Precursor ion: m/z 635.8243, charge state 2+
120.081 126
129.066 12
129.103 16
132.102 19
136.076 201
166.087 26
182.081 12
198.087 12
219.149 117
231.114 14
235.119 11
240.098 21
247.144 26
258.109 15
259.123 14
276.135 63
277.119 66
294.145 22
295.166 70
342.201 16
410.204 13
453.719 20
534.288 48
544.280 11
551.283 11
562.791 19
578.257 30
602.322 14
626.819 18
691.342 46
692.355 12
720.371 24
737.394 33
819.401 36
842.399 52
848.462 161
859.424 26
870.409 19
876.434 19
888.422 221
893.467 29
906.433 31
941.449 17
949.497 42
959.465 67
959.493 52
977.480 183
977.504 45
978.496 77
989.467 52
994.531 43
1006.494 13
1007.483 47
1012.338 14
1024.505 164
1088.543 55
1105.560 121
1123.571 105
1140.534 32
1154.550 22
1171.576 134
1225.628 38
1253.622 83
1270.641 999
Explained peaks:
F immonium: 120.081
y1: 166.087
a2: 219.149
b2: 247.144
y2-H2O: 276.135
y2-NH3: 277.119
y2: 294.145
b4: 534.288
b8-H2O²⁺: 544.280
y4: 551.283
internal-MRWK: 602.322
p-H2O²⁺: 626.819
b5: 720.371
b6: 848.462
y6-NH3: 876.434
y6: 893.467
b7-H2O: 959.493
b7: 977.504
y7-H2O: 1006.494
y7-NH3: 1007.483
y7: 1024.505
b8-NH3: 1088.543
b8: 1105.560
y8-NH3: 1154.550
y8: 1171.576
p: 1270.641
Peptide: VFMRWKEQF (99%)
Modifications: none | Chemical formula: C61H87N15O13S | Calculated mass: 1269.6328 Da | Error: +0.9 ppm | Bond coverage: 8 of 8 | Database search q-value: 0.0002 | Protein match: Glucose-induced degradation protein 4 homolog (GID4, Q8IVV7) | Neutral mass: 1269.634 Da

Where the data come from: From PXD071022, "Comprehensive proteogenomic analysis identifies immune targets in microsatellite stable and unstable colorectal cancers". The biological material was derived from Homo sapiens. Experimental condition: material: primary tumor tissue (large intestine); clinical group: colorectal adenocarcinoma; extract: HLA class I peptides (W6/32 immunoprecipitation). No protease was used to prepare these peptides. Spectrometer: Orbitrap Ascend.